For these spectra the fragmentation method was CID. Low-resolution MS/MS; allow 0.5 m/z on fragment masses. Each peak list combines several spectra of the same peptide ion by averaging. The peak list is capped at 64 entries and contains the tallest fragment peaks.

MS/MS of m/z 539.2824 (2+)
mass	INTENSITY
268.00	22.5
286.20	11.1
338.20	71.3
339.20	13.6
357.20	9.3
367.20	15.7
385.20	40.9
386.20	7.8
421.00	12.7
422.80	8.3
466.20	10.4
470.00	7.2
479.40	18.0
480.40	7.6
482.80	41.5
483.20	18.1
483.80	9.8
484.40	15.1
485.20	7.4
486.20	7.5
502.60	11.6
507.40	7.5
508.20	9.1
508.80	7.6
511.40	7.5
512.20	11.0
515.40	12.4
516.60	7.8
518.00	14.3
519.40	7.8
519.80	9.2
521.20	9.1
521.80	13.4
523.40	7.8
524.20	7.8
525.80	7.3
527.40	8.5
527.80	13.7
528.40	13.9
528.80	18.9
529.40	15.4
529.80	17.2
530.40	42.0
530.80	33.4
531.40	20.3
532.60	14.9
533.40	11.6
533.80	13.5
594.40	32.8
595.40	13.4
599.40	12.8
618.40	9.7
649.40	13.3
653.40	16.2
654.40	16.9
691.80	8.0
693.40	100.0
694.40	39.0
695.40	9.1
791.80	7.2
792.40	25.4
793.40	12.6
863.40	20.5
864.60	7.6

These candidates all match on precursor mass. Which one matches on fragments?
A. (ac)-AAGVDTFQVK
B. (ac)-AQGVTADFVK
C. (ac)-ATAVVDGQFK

Option C: (ac)-ATAVVDGQFK. Looking at matched b and y ions, we get 2 for A, 2 for B and 10 for C.

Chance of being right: 99%
Matched peaks: 286.20 -> b3, 357.20 -> a4, 367.20 -> b4-H2O, 385.20 -> b4, 386.20 -> b4 13C, 479.40 -> y4, 480.40 -> y4 13C, 482.80 -> y9++, 530.40 -> precursor-H2O++, 594.40 -> y5, 595.40 -> y5 13C, 599.40 -> b6, 693.40 -> y6, 694.40 -> y6 13C, 792.40 -> y7, 793.40 -> y7 13C, 863.40 -> y8, 864.60 -> y8 13C